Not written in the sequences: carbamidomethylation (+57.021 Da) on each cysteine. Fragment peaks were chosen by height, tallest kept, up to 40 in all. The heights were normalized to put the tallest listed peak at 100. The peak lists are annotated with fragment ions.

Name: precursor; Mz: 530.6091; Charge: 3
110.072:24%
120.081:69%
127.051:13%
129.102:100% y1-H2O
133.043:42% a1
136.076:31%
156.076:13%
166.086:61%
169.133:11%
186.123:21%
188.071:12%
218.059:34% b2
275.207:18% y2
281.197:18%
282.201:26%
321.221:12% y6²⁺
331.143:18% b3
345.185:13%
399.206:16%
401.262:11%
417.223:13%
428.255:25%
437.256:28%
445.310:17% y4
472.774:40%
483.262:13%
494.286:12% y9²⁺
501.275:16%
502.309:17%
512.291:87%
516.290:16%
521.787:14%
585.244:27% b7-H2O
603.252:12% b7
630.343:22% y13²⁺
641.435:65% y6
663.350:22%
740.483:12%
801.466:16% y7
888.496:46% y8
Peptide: CGLGGTGVSCPVGIKK
Est. probability: 99%
Molecular formula: C66H116N20O21S2 | Calculated monoisotopic mass: 1588.8065 Da | Share of listed intensity explained: 41% | Bonds covered: 8 of 15 | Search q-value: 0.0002 | Protein: Mitochondrial peptide methionine sulfoxide reductase (MSRA, Q9UJ68) | Protein positions: 220-235 | Order not shown by the fragments: C1-G2, G4-G7, P11-V12, G13-I14

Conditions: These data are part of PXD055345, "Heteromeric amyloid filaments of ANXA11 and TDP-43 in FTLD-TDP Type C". The biological material was derived from Homo sapiens. Conditions of this sample: material: prefrontal cortex, sarkosyl-insoluble filament extract; clinical group: FTLD-TDP type C; extract: sarkosyl-insoluble, chymotrypsin digest; fraction: 4. Protease for the digest: chymotrypsin. Which instrument and fragmentation? Q Exactive Plus and HCD.